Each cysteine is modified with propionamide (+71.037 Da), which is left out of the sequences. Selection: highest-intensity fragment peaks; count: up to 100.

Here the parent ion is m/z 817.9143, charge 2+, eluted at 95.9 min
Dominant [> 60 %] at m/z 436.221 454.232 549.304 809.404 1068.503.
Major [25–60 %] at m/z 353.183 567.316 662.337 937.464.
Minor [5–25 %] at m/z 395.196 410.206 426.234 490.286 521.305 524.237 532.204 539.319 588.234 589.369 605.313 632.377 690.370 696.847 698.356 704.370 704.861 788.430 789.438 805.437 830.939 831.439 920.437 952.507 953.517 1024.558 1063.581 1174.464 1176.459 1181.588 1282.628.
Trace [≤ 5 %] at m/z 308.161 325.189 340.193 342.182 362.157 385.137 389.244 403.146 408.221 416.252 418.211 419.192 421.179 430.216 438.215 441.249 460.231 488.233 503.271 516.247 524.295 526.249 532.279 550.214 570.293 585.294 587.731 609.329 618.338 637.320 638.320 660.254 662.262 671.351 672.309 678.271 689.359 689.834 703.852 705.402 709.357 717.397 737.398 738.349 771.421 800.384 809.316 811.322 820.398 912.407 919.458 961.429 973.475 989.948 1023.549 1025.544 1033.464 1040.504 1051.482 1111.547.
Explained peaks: y3 at 389.244, y4 at 490.286, y5 at 605.313, y6 at 662.337, y7 at 809.404, y8 at 937.464, y9 at 1068.503, y10 at 1181.588, y11 at 1282.628, b3 at 353.183, b4 at 454.232, b5 at 567.316, b6 at 698.356, b8 at 973.475, y8-H2O at 919.458, y8-NH3 at 920.437, y8-H2O²⁺ at 460.231, y9-NH3 at 1051.482, y9-NH3²⁺ at 526.249, y12-H2O²⁺ at 696.847, b4-H2O at 436.221, b5-H2O at 549.304, a3 at 325.189, a4 at 426.234, a5 at 539.319, GDTE internal at 403.146
Plausible peptides:
1) (-18.01)-EIQTLMQFGDTEIK - favoured, 75%
Neutral mass: 1633.814 Da

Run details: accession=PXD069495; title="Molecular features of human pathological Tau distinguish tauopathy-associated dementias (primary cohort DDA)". Derived from Homo sapiens. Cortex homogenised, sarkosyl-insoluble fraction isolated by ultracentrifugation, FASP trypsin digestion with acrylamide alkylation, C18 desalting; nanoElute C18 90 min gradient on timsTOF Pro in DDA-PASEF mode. Recorded for this sample: material: cerebral cortex; clinical group: Alzheimer disease; extract: sarkosyl-insoluble fraction. The peptides result from digestion with trypsin. Mass spectrometer: timsTOF Pro.